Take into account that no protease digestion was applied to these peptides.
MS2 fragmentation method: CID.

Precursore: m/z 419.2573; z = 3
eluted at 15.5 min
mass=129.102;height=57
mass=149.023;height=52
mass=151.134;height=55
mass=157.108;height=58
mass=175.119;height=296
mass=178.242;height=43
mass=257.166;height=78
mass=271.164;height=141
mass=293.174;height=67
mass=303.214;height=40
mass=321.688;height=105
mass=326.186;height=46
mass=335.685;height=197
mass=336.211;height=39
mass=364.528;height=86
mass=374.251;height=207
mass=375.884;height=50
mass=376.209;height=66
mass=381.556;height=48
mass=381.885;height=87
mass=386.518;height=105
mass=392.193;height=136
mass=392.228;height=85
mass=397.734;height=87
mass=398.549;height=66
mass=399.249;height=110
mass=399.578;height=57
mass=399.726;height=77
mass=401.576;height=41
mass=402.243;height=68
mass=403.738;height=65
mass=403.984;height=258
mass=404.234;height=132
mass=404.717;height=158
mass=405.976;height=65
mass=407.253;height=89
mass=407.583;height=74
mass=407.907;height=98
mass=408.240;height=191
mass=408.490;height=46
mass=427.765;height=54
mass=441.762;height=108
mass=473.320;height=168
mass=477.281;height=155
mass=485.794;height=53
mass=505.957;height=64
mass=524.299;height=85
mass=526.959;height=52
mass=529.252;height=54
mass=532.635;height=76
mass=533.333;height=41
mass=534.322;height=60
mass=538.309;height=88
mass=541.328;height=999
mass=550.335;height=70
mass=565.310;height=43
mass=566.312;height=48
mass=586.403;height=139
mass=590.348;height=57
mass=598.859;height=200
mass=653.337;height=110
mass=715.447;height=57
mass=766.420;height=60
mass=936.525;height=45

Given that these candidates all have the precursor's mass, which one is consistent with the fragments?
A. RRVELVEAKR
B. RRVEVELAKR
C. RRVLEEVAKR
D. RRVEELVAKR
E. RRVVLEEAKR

Best fit: D
Totals of matched b and y ions: 10 for A, 10 for B, 10 for C, 13 for D and 8 for E.

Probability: 99%
Marked peaks:
175.12: y1
303.21: y2
374.25: y3
473.32: y4
586.40: y5
715.45: y6
550.34: y9^2
157.11: b2^2
271.16: b4^2
335.69: b5^2
392.23: b6^2
441.76: b7^2
477.28: b8^2
524.30: b4-NH3
653.34: b5-NH3
766.42: b6-NH3
936.53: b8-NH3